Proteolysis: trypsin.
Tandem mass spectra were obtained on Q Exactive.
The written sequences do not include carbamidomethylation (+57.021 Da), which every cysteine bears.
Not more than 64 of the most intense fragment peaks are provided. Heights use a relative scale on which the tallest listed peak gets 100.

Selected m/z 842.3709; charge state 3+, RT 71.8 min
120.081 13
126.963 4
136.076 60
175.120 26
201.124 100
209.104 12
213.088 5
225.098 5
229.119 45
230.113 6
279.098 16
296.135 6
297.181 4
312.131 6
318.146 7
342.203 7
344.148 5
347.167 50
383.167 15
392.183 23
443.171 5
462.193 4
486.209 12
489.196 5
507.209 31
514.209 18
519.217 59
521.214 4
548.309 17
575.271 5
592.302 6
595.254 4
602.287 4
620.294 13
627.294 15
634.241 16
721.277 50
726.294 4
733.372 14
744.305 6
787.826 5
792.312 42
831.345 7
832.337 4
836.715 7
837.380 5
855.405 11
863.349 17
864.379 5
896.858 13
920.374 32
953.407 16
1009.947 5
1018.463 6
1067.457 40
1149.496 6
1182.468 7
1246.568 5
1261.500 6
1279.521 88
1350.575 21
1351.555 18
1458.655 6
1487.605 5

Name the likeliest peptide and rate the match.
DLYDLLMSSHAPDFGAASDGDGDR, 0.99

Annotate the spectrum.
120.081 = imm. F | 136.076 = imm. Y | 175.120 = y1 | 201.124 = a2 | 209.104 = internal HA | 213.088 = internal PD | 225.098 = internal SH | 229.119 = b2 | 230.113 = internal AAS | 279.098 = internal YD | 296.135 = internal SHA | 312.131 = internal SSH | 342.203 = internal DLL | 347.167 = y3 | 383.167 = internal SSHA | 392.183 = b3 | 443.171 = internal MSSH | 462.193 = y4 | 489.196 = b4-H2O | 507.209 = b4 | 519.217 = y5 | 592.302 = a5 | 602.287 = b5-H2O | 620.294 = b5 | 634.241 = y6 | 721.277 = y7 | 733.372 = b6 | 744.305 = y15++ | 787.826 = y16++ | 792.312 = y8 | 831.345 = y17++ | 863.349 = y9 | 896.858 = y18++ | 920.374 = y10 | 953.407 = y19++ | 1009.947 = y20++ | 1182.468 = y12 | 1246.568 = b11 | 1261.500 = y13-H2O | 1279.521 = y13 | 1350.575 = y14 | 1458.655 = b13 | 1487.605 = y15